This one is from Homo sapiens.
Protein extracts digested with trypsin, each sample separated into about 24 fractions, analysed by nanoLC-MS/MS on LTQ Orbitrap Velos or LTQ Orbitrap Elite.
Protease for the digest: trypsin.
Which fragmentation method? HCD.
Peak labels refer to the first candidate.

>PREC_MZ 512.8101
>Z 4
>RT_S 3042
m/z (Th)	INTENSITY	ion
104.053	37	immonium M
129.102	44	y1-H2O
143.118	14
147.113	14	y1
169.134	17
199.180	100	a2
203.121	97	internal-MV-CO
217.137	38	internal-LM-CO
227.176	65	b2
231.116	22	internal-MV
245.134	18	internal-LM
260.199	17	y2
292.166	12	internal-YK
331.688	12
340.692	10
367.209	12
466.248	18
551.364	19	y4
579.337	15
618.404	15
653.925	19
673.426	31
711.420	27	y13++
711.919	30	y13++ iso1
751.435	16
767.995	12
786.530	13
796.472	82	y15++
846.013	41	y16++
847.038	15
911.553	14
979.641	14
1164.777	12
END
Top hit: ILMVGLDAAGKTTILYKLK
ID confidence: 0.90
Formula: C95H166N22O25S
Share of listed intensity explained: 72%
Cleavages seen: 7 of 18
Precursor neutral mass: 2047.211 Da
Order taken from the database: G5-L6, D7-L15, Y16-K17